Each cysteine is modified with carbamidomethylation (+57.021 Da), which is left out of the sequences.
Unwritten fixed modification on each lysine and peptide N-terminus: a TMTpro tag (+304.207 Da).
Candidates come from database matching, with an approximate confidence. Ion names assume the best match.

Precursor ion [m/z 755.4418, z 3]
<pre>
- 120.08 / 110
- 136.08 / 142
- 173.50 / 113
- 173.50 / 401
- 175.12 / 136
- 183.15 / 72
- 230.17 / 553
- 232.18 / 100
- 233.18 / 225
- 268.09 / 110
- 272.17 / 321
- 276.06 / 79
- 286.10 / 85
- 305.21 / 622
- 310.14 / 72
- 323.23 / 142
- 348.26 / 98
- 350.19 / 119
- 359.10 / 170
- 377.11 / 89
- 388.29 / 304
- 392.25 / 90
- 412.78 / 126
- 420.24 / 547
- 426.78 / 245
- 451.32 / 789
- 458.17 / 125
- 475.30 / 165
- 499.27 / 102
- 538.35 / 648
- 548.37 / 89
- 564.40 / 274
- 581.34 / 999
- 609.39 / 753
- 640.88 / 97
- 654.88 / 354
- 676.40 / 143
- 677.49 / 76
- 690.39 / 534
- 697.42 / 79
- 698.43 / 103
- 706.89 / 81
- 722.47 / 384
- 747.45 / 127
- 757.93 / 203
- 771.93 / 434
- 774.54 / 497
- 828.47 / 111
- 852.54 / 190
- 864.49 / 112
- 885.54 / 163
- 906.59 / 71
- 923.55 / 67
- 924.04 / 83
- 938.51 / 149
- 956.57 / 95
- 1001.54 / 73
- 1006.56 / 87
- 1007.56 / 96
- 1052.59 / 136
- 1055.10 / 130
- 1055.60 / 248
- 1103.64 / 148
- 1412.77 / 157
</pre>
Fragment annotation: 451.32 is y1+ +K, 538.35 is y2+ +S, 609.39 is y3+ +A, 722.47 is y4+ +L, 885.54 is y5+ +Y, 956.57 is y6+ +A, 1103.64 is y7+ +F, 1412.77 is y10+ +PPD, 706.89 is y10++, 420.24 is b1+ +D, 852.54 is b2+ +K, 426.78 is b2++, 475.30 is b3++ +P, 581.34 is b5++ +PD, 654.88 is b6++ +F, 690.39 is b7++ +A, 771.93 is b8++ +Y, 828.47 is b9++ +L, 392.25 is a1+, 310.14 is PPD internal, 120.08 is immonium F, 136.08 is immonium Y, 305.21 is whole tag
Ranked matches:
1) DKPPDFAYLASK, probability 0.99
Chemical formula: C87[13C]21H169N17[15N]6O28; Error: +0.1 ppm; Intensity explained: 55%; Bond coverage: 10 of 11; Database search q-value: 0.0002; Source protein: U6 small nuclear RNA (adenine-(43)-N(6))-methyltransferase (Mettl16, D3Z9M1); Location: 15-26; Protein's organism: Rattus norvegicus; Measured neutral mass: 2263.304 Da

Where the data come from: Species of origin: Rattus norvegicus. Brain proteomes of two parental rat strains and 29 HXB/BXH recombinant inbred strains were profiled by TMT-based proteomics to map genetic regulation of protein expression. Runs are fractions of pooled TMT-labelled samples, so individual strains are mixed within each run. Recorded for this sample: material: whole brain. Enzyme used for proteolysis: trypsin. How were the spectra acquired? On Orbitrap Fusion, using HCD.